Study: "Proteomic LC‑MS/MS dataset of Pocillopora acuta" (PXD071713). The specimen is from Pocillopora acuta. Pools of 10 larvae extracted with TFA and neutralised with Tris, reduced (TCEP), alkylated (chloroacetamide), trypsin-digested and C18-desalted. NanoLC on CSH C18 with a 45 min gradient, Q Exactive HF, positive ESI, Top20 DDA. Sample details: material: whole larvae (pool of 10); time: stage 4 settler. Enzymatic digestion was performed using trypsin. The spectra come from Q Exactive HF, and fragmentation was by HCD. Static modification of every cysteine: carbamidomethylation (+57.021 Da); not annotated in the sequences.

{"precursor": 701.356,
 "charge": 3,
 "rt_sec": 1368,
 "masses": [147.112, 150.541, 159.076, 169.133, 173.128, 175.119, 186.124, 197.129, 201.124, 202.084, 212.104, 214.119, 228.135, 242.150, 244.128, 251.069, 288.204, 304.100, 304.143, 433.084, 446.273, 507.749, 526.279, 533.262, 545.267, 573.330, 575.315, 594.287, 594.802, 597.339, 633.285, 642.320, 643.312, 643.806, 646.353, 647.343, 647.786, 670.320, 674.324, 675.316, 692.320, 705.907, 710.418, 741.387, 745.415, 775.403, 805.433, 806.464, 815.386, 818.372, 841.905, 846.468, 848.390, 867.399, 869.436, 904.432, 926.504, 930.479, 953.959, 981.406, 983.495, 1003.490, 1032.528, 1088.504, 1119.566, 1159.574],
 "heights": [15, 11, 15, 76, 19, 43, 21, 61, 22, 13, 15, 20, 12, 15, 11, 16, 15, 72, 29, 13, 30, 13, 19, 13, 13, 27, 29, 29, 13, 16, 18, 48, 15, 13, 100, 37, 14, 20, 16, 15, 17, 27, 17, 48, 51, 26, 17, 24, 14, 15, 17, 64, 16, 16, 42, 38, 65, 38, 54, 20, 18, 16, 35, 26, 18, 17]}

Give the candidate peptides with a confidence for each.
LRNEEVQNSGETVAETVAR
Confidence in the match: 0.99

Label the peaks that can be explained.
y1 at 175.12; y4 at 446.27; y5 at 575.32; b5 at 642.32; y6 at 646.35; b12-H2O^2 at 670.32; b6 at 741.39; y7 at 745.42; y8 at 846.47; b7 at 869.44; b8 at 983.50; y10 at 1032.53; y11 at 1119.57

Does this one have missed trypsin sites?
1, located after R2.

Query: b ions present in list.
b5, b6, b7 and b8.

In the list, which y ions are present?
y1, y4, y5, y6, y7, y8, y10 and y11.

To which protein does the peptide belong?
Elongation factor Ts, mitochondrial (pdam_00008054, A0A3M6TEA0, Pocillopora damicornis), residues 180 to 198; the same sequence is also encoded elsewhere (other genes: 1).